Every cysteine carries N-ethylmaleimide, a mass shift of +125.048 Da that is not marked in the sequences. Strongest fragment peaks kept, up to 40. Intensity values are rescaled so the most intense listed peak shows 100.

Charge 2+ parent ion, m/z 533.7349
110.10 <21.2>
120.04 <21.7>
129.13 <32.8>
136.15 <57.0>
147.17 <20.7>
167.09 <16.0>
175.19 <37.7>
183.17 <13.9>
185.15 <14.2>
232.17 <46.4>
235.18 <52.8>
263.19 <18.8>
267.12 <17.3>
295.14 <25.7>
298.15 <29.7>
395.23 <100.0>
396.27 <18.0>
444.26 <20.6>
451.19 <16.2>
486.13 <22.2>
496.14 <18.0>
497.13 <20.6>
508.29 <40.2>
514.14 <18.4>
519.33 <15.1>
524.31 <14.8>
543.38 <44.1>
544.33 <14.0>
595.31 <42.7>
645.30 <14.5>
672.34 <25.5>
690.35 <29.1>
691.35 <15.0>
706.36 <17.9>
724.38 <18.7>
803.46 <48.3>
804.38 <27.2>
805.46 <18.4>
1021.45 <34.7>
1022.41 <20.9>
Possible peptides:
1) CNESLYGR (confidence 0.99)
PTMs: only the fixed ones
Molecular formula: C44H67N13O16S
Calculated monoisotopic mass: 1065.4549 Da
Mass error: +0.3 ppm
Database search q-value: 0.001
Measured neutral mass: 1065.455 Da
Peaks accounted for: 395.23 is y3 | 136.15 is immonium Y | 232.17 is y2 | 595.31 is y5 | 508.29 is y4 | 175.19 is y1 | 298.15 is y5^2+ | 672.34 is b5 | 444.26 is a3 | 724.38 is y6 | 396.27 is y3 iso1 | 706.36 is y6-H2O

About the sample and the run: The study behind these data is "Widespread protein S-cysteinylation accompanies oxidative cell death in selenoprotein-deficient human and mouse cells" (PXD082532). Species listed for the study: Homo sapiens and Mus musculus. Protein digestion was performed with trypsin. The measurements used Orbitrap Fusion Lumos as the mass spectrometer and HCD for fragmentation. MS2 resolution: low (0.5 m/z tolerance).